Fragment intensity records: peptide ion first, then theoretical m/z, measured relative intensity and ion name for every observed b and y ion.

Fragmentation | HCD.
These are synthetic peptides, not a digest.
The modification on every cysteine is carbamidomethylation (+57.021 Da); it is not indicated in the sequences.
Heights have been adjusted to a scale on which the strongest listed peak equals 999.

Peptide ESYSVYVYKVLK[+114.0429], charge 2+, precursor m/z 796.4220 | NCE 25
217.08 40 b2
261.16 350 y1
374.24 200 y2
380.15 50 b3
467.18 60 b4
473.31 90 y3
566.25 80 b5
601.40 120 y4
688.38 40 y10^2
729.31 60 b6
764.47 390 y5
828.38 30 b7
863.53 350 y6
1026.60 999 y7
1125.67 170 y8
1212.70 190 y9
1218.60 100 b10
1331.69 200 b11
1375.76 40 y10

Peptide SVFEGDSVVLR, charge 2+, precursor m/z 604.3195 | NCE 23
175.12 50 y1
187.11 260 b2
288.20 80 y2
334.18 150 b3
387.27 70 y3
463.22 110 b4
486.34 30 y4
511.27 999 y9^2
520.24 10 b5
560.80 10 y10^2
573.37 80 y5
635.27 20 b6
688.40 90 y6
745.42 619 y7
821.37 10 b8
874.46 400 y8
920.44 20 b9
1021.53 599 y9
1033.52 10 b10

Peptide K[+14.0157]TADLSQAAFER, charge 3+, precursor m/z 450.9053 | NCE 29
175.12 250 y1
226.12 40 y3^2
244.17 20 b2
261.64 30 y4^2
297.16 10 y5^2
304.16 170 y2
315.68 80 b6^2
379.71 20 b7^2
415.22 40 b8^2
430.23 779 b4
451.23 819 y3
522.27 869 y4
524.28 30 b10^2
543.31 559 b5
593.30 999 y5
630.35 220 b6
721.36 190 y6
758.40 230 b7
808.39 30 y7
829.44 70 b8

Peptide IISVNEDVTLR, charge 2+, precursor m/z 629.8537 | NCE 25
175.12 20 y1
227.18 320 b2
288.20 10 y2
314.21 80 b3
389.25 40 y3
423.72 20 y7^2
473.25 10 y8^2
488.32 40 y4
516.77 50 y9^2
573.31 60 y10^2
603.35 70 y5
732.39 70 y6
846.43 310 y7
945.50 110 y8
1032.53 999 y9
1145.62 40 y10

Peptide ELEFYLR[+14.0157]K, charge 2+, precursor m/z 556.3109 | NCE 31
147.11 50 y1
243.13 340 b2
297.19 30 y4^2
317.23 140 y2
370.73 250 y5^2
372.18 130 b3
430.31 370 y3
435.25 250 y6^2
491.79 190 y7^2
519.24 20 b4
593.38 769 y4
740.45 969 y5
869.49 999 y6
965.51 40 b7
982.57 30 y7

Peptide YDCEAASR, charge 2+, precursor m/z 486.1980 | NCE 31
175.12 90 y1
262.15 110 y2
279.10 250 b2
333.19 240 y3
347.15 130 y6^2
404.23 679 y4
439.13 80 b3
533.27 470 y5
693.30 999 y6
808.33 779 y7